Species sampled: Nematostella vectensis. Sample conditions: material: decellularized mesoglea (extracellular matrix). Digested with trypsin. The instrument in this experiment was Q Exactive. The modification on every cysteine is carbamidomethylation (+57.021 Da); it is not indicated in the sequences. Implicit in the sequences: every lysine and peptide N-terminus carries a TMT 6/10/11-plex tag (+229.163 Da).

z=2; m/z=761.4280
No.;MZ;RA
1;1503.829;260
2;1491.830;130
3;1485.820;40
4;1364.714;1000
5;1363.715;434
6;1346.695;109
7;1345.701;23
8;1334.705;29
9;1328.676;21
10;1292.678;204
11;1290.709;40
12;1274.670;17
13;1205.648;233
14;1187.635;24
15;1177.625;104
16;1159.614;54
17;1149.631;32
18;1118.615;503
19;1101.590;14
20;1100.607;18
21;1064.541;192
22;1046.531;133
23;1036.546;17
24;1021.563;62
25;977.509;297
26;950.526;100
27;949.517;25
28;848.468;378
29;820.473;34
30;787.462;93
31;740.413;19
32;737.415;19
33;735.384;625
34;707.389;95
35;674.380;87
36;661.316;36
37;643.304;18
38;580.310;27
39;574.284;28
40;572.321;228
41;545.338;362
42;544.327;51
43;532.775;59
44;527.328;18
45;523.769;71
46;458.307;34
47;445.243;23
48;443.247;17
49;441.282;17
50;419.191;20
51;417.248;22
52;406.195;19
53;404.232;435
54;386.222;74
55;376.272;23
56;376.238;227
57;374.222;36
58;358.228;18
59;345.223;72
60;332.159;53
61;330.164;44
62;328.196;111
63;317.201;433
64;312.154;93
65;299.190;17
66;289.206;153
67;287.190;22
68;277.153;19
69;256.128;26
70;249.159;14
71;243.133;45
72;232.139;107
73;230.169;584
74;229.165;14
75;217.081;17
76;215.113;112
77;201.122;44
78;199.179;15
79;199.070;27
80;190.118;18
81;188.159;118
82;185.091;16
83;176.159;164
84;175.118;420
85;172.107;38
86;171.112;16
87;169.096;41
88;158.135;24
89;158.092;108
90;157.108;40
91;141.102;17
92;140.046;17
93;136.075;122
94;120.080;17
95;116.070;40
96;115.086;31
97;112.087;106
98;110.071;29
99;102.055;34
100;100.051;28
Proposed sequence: SSPAYIESLLGR (0.99)
Theoretical neutral mass: 1520.8401 Da; Backbone bonds with an ion: 11 of 11; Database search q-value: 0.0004; Protein match: Uncharacterized protein (NEMVEDRAFT_v1g146215, A7T517); Location: 69-80; Protein's organism: Nematostella vectensis; Order taken from the database: none
Peaks accounted for:
b5: 735.384
cleaved tag: 230.169
y10: 1118.615
b2: 404.232
b1: 317.201
y1: 175.118
b6: 848.468
y5: 545.338
b7: 977.509
y11: 1205.648
b4: 572.321
a2: 376.238
b8: 1064.541
a1: 289.206
b8-H2O: 1046.531
Imm-Y: 136.075
y2-NH3: 215.113
y3-NH3: 328.196
y1-NH3: 158.092
y2: 232.139
Imm-R-NH3: 112.087
b9: 1177.625
y8: 950.526
a5: 707.389
y7: 787.462
int. IES-H2O: 312.154
y6: 674.380
b2-H2O: 386.222
y3: 345.223
y9: 1021.563
b9-H2O: 1159.614
int. PAY: 332.159
a4: 544.327
int. IE: 243.133
int. IES: 330.164
int. SL: 201.122
int. PA: 169.096
y1-H2O: 157.108
b10: 1290.709
int. PAYIES: 661.316
Imm-E: 102.055
y4: 458.307
a6: 820.473
a9: 1149.631
int. PAYIE: 574.284
int. ES-H2O: 199.070
int. SPA: 256.128
a7: 949.517
y11-H2O: 1187.635
int. PAYI: 445.243
int. SPAY: 419.191
int. YI: 277.153
int. YIE: 406.195
y10-H2O: 1100.607
y5-H2O: 527.328
int. IESL: 443.247
int. PA-CO: 141.102
a8: 1036.546
y4-NH3: 441.282
int. ES: 217.081
int. LG: 171.112
int. SP: 185.091
y10-NH3: 1101.590
int. YI-CO: 249.159